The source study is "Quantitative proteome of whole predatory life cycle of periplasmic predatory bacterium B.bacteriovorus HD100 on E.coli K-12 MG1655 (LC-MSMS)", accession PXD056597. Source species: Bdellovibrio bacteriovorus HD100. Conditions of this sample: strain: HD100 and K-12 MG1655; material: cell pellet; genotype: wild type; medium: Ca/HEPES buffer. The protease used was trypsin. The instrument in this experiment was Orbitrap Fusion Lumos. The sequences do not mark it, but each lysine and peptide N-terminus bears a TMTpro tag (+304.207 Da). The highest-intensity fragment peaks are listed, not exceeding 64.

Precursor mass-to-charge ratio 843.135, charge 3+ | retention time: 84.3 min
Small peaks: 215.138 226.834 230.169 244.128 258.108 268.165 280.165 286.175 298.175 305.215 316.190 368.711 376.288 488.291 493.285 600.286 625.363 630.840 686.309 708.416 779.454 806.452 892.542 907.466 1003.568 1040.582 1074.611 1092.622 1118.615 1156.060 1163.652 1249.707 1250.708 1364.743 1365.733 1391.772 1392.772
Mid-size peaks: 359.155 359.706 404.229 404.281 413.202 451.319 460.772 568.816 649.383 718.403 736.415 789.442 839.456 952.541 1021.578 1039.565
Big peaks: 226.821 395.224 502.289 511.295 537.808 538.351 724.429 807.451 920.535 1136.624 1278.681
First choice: VTSGSALTAADIPSLDWSK (confidence 99%)
Modifications: only the fixed ones
Theoretical neutral mass: 2526.3827 Da
Explained intensity: 66%
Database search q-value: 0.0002
Source protein: Cell wall surface anchor family protein (Bd3182, Q6MIH5)
Observed mass: 2526.383 Da
Assigned peaks:
m/z 215.138: int. LT
m/z 244.128: int. TAA
m/z 258.108: int. AAD
m/z 268.165: int. ALT-H2O
m/z 280.165: int. IPS-H2O
m/z 286.175: int. ALT
m/z 298.175: int. IPS
m/z 305.215: intact tag
m/z 359.155: int. TAAD
m/z 376.288: a1+
m/z 404.281: b1+
m/z 413.202: int. DIPS
m/z 451.319: y1+
m/z 538.351: y2+
m/z 568.816: y7++
m/z 625.363: y8++
m/z 649.383: b4+
m/z 686.309: int. PSLDWS
m/z 708.416: a5+
m/z 724.429: y3+
m/z 736.415: b5+
m/z 779.454: a6+
m/z 789.442: b6-H2O+
m/z 807.451: b6+
m/z 839.456: y4+
m/z 892.542: a7+
m/z 920.535: b7+
m/z 952.541: y5+
m/z 1003.568: b8-H2O+
m/z 1021.578: b8+
m/z 1039.565: y6+
m/z 1074.611: b9-H2O+
m/z 1092.622: b9+
m/z 1118.615: y7-H2O+
m/z 1136.624: y7+
m/z 1163.652: b10+
m/z 1249.707: y8+
m/z 1250.708: y8+ isotope
m/z 1278.681: b11+
m/z 1364.743: y9+
m/z 1391.772: b12+
m/z 1392.772: b12+ isotope